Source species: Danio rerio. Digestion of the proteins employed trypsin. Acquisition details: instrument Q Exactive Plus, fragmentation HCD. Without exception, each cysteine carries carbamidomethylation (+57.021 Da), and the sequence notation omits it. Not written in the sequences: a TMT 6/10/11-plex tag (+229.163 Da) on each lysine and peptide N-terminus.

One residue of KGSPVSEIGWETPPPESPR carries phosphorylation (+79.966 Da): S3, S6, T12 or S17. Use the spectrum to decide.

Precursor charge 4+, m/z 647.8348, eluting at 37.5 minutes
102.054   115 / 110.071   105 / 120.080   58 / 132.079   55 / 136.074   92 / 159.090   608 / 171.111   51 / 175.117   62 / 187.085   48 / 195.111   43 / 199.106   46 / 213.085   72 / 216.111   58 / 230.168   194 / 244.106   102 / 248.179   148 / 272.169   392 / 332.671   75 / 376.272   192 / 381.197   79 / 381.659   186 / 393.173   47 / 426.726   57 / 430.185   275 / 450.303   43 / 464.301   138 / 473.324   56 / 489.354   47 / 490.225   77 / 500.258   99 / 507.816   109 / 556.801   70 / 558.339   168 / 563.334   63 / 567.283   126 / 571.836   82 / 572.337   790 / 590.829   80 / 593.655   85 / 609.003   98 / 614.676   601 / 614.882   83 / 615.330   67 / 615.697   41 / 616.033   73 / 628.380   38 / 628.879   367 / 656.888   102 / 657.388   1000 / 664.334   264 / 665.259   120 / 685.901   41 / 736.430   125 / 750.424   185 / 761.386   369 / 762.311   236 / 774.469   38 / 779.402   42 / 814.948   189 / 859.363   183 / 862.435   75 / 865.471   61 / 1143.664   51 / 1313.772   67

Localized to S17: KGSPVSEIGWETPPPES(+79.97)PR. Putting the modification on S17 matches y6 2+ at 381.659, y7 2+ at 430.185 and y6 at 762.311; putting it on T12 does not. The evidence from b7 2+ at 572.337, b8 2+ at 628.879 and b9 2+ at 657.388 fits S17 and not S6. Putting the modification on S17 matches b7 2+ at 572.337, b8 2+ at 628.879 and b9 2+ at 657.388; putting it on S3 does not.

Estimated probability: 0.99
Annotated peaks:
102.054 → E immonium
159.090 → W immonium
171.111 → internal IG
175.117 → y1
195.111 → internal PP
199.106 → internal TP
216.111 → internal GW-CO
230.168 → whole tag
244.106 → internal GW
272.169 → y2
332.671 → y6-H3PO4 2+
381.197 → y7-H3PO4 2+
381.659 → y6 2+
430.185 → y7 2+
464.301 → b5 2+
507.816 → b6 2+
563.334 → b7-H2O 2+
567.283 → y5-H3PO4
572.337 → b7 2+
628.879 → b8 2+
657.388 → b9 2+
664.334 → y6-H3PO4
665.259 → y5
750.424 → b10 2+
761.386 → y7-H3PO4
762.311 → y6
814.948 → b11 2+
859.363 → y7
862.435 → y8-H3PO4
865.471 → b12 2+
1143.664 → b7
1313.772 → b9